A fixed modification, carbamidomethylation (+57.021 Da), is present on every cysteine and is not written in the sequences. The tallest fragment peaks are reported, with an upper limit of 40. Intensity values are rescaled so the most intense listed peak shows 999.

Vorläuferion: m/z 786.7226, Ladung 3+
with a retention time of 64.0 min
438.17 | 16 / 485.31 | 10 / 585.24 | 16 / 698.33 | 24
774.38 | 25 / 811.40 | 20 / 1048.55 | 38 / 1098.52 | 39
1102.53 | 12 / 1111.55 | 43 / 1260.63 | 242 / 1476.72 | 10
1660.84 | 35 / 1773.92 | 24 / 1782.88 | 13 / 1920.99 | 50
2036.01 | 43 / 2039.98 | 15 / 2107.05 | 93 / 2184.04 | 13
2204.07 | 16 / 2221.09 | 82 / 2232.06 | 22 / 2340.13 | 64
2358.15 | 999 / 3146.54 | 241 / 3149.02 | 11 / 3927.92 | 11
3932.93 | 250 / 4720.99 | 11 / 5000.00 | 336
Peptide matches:
- HNADFIIATDPDADRFALAER - almost certain
Mods: none; Theoretical neutral mass: 2357.1400 Da; Precursor mass error: +2.5 ppm; Bonds covered: 11 of 20; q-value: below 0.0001
Peak annotations: p at 2358.15, y11 at 1260.63, y19 at 2107.05, y20 at 2221.09, y17 at 1920.99, y18 at 2036.01, b10 at 1098.52, y9 at 1048.55, y15 at 1660.84, y14^2 at 774.38, b6 at 698.33, y16 at 1773.92, b7 at 811.40, b4 at 438.17, y20-NH3 at 2204.07, b5 at 585.24, b20 at 2184.04, y20-NH3^2 at 1102.53, y13 at 1476.72

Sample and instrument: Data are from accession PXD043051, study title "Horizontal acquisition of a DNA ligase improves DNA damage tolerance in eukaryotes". This sample is of Adineta vaga origin. Conditions of this sample: material: whole animal soluble protein extract. Enzyme used for proteolysis: trypsin. Measured on timsTOF Pro.